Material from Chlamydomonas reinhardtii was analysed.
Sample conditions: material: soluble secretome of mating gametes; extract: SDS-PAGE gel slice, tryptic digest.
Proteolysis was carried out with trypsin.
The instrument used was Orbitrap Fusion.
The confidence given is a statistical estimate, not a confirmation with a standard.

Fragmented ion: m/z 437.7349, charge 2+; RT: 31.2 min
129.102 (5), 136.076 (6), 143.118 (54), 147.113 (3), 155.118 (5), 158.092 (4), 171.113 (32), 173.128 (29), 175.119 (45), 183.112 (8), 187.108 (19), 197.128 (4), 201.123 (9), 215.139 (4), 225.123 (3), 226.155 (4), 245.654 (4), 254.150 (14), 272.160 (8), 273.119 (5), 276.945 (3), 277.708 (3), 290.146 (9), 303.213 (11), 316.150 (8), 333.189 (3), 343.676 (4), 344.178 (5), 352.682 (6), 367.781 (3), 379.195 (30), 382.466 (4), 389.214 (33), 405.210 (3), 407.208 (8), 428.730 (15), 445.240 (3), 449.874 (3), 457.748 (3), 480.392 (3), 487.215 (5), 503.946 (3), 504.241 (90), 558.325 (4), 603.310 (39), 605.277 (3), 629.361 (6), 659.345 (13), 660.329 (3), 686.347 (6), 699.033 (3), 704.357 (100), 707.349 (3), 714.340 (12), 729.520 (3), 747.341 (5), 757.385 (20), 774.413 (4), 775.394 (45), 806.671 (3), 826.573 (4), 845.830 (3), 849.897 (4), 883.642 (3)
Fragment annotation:
175.119	y1+
290.146	y2+
389.214	y3+
504.241	y4+
603.310	y5+
704.357	y6+
352.682	y6++
775.394	y7+
171.113	b2+
272.160	b3+
158.092	y1-NH3+
273.119	y2-NH3+
487.215	y4-NH3+
686.347	y6-H2O+
343.676	y6-H2O++
757.385	y7-H2O+
379.195	y7-H2O++
254.150	b3-H2O+
143.118	a2+
428.730	precursor-H2O++
173.128	internal TV-CO
183.112	internal TV-H2O
201.123	internal TV
316.150	internal TVD
Peptide call: VATVDVDR
Chance of being right: 99%